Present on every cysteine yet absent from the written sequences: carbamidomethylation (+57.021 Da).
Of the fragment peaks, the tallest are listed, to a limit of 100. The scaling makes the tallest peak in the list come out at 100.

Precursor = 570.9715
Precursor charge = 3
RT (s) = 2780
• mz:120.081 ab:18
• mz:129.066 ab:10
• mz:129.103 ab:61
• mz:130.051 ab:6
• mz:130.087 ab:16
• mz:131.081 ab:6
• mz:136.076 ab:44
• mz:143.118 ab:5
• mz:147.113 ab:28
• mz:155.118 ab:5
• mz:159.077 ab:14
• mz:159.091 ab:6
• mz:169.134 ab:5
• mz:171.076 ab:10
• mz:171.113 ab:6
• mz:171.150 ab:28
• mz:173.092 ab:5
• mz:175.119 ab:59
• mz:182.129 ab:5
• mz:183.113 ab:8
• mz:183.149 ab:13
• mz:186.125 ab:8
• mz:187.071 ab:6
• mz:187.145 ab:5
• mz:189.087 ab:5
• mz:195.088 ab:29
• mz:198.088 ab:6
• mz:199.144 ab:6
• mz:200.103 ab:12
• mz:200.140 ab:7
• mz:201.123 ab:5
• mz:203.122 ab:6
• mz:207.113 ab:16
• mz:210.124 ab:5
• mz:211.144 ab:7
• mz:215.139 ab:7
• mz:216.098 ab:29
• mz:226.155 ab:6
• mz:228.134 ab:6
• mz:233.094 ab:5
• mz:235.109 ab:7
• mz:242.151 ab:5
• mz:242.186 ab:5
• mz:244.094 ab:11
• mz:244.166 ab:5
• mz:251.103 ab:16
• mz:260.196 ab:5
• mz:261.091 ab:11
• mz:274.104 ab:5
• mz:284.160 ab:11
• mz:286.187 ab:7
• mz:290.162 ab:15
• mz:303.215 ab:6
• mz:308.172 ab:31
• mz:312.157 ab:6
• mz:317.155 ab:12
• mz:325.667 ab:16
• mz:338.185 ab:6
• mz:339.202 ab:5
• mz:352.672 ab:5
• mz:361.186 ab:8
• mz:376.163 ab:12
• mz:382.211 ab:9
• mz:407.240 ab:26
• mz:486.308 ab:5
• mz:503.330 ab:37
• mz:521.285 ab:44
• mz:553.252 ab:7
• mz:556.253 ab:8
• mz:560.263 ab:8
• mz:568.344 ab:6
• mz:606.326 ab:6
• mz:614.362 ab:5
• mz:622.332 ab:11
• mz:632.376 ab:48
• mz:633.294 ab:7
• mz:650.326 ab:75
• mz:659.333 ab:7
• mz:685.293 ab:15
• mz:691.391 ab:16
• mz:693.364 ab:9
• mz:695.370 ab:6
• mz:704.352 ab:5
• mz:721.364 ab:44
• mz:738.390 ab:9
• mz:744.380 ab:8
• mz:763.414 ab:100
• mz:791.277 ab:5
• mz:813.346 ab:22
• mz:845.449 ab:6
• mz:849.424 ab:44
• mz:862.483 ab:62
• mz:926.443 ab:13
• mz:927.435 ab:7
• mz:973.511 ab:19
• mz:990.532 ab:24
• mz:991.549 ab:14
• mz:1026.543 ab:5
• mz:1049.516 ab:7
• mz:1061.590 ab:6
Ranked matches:
#1 HGIVNEAQVMESLKR | 99%
PTMs: none
Precursor error: +2.6 ppm
Explained intensity: 58%
Neutral mass: 1709.893 Da
Order not shown by the fragments: H1-G2, S12-L13
Identified fragments: y(1) 175.119; y(2) 303.215; y(4) 503.330; y(5) 632.376; y(6) 763.414; y(6) 2+ 382.211; y(7) 862.483; y(8) 990.532; b(2) 195.088; b(3) 308.172; b(4) 407.240; b(5) 521.285; b(6) 650.326; b(6) 2+ 325.667; b(7) 721.364; b(7) 2+ 361.186; b(8) 849.424; y(2)-NH3 286.187; y(3)-NH3 2+ 200.140; y(4)-NH3 486.308; y(5)-H2O 614.362; y(7)-NH3 845.449; y(8)-NH3 973.511; y(12)-H2O 2+ 693.364; b(3)-H2O 290.162; b(6)-NH3 633.294; b(6)-NH3 2+ 317.155; b(7)-NH3 2+ 352.672; a(6) 622.332; int. GI-CO 143.118; int. GI 171.113; int. SL-H2O 183.113; int. AQ 200.103; int. SL 201.123; int. NE-CO 216.098; int. QV 228.134; int. ME-CO 233.094; int. LK 242.186; int. NE 244.094; int. ME 261.091

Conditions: Proteins were subjected to digestion with trypsin. Spectra from Q Exactive, fragmentation method HCD.